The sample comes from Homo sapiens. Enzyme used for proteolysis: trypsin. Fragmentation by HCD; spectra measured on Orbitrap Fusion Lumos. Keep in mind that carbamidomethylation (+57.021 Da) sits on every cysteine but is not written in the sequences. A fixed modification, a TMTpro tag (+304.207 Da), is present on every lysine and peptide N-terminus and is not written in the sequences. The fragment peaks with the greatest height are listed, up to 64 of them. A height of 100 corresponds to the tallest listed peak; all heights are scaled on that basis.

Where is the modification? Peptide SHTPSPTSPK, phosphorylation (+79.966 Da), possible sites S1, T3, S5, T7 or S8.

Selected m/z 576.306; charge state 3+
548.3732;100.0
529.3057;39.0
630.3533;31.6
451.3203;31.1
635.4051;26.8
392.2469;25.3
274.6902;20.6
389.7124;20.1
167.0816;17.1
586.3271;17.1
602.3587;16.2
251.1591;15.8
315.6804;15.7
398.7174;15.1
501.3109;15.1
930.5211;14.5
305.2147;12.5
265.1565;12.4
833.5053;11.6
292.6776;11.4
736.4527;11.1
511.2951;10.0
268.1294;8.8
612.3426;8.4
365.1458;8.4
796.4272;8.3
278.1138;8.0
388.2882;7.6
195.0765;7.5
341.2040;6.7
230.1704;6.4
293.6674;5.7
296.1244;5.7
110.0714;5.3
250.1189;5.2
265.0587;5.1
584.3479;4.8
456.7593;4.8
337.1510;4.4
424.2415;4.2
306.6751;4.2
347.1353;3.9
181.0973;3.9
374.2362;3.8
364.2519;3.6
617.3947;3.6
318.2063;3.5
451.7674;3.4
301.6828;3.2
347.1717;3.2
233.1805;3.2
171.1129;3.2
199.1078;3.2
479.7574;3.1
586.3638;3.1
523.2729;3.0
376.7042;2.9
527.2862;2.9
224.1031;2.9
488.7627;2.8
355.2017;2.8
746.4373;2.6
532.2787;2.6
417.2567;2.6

SHTPS(ph)PTSPK, modified at S5. b3 2+ at 315.6804 and b3 at 630.3533 will fit S5 but will not fit T3. Modification at S5 explains y5 2+ at 417.2567, y4 at 736.4527 and y5 at 833.5053; modification at T7 does not. y3 at 635.4051, y4 at 736.4527 and y5 at 833.5053 can be matched with the modification on S5, but not with it on S8.

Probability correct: 95%
Fragment matches:
548.3732  y2
529.3057  b2
630.3533  b3
451.3203  y1
635.4051  y3
392.2469  b1
274.6902  y2 2+
602.3587  a3
315.6804  b3 2+
398.7174  b5-H3PO4 2+
501.3109  a2
305.2147  intact tag
265.1565  b2 2+
833.5053  y5
736.4527  y4
511.2951  b2-H2O
612.3426  b3-H2O
796.4272  b5-H3PO4
110.0714  immonium H
265.0587  int. PS(ph)
306.6751  b3-H2O 2+
181.0973  int. TP-H2O
364.2519  a1
617.3947  y3-H2O
318.2063  y3 2+
451.7674  y6-H3PO4 2+
171.1129  int. TP-CO
199.1078  int. TP
355.2017  b4-H2O 2+
417.2567  y5 2+